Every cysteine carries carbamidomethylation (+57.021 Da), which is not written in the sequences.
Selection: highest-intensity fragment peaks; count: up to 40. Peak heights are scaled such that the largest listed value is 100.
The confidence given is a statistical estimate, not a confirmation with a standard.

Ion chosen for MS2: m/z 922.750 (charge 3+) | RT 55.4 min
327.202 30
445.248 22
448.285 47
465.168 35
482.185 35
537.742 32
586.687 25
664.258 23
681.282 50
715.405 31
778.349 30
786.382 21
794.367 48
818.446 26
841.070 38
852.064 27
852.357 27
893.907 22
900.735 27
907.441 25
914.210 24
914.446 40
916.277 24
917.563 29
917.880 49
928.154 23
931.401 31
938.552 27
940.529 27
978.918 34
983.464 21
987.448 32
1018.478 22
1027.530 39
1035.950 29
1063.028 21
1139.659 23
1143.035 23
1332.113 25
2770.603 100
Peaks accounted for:
* 482.185 = y4
* 664.258 = y6-NH3
* 681.282 = y6
* 794.367 = y7
* 914.446 = b9
* 1018.478 = y9-H2O
* 1027.530 = b10
Match: LLSPSTADEIWNECNELLAQDNFS (high)
Modified residues: only the fixed ones
Molecular formula: C119H180N30O44S
Intensity explained: 20%
Protein: Uronate isomerase (uxaC, Q8XAI7)
Location: 118-141
Taxon: Escherichia coli
Observed mass: 2765.228 Da
Termini: one end was not made by the enzyme
Residues the ladder does not order: L1-E9, W11-L17, A19-Q20, D21-S24

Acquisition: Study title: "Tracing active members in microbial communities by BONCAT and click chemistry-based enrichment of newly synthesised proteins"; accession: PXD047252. The study's record names Saccharomyces cerevisiae and Escherichia coli str. K-12 substr. W3110. Ball-mill lysis, acetone or methanol/chloroform protein extraction, click-chemistry biotin tagging, enrichment on amino acid-blocked streptavidin beads with DTT elution, FASP tryptic digestion; nanoLC timsTOF Pro in PASEF mode. Sample conditions: extract: newly synthesised protein eluate (amino acid-blocked streptavidin beads). Protease: trypsin. Analysis was carried out on Bruker Daltonics timsTOF series.